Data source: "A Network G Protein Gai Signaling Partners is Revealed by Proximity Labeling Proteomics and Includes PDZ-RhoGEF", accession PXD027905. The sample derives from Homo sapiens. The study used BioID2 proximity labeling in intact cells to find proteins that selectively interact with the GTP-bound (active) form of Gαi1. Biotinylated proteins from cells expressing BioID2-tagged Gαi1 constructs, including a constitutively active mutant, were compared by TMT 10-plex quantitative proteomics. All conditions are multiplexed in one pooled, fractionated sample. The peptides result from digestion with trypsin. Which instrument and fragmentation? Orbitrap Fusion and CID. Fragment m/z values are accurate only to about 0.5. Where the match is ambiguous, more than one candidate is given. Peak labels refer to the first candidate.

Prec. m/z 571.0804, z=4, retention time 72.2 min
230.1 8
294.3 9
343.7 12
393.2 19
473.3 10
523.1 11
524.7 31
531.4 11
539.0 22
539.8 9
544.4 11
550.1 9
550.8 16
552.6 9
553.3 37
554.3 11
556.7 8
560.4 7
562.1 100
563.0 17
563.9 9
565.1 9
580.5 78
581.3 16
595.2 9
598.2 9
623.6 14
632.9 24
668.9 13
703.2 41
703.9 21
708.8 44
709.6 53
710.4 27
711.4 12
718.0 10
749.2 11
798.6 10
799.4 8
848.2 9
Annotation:
294.3 → b1²⁺
343.7 → b2²⁺
393.2 → b3²⁺
473.3 → b4²⁺
523.1 → b5²⁺
524.7 → b9³⁺
562.1 → y9²⁺
580.5 → b6²⁺
632.9 → b12³⁺
668.9 → y11²⁺
703.2 → b14³⁺
708.8 → b8²⁺
749.2 → y12²⁺
798.6 → y13²⁺
848.2 → y14²⁺
Suggested sequence: [TMT6plex]-K[TMT6plex]VVC[Carbamidomethyl]VDQQRPNIPNR (prob. 99%)
Mods: a TMT 6/10/11-plex tag on the N-terminus, a TMT 6/10/11-plex tag on K1 and carbamidomethylation on C4
Molecular formula: C92[13C]8H171N29[15N]2O27S
Bonds covered: 10 of 14
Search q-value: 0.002
Organism: Homo sapiens
Residues the ladder does not order: P10-I12, P13-N14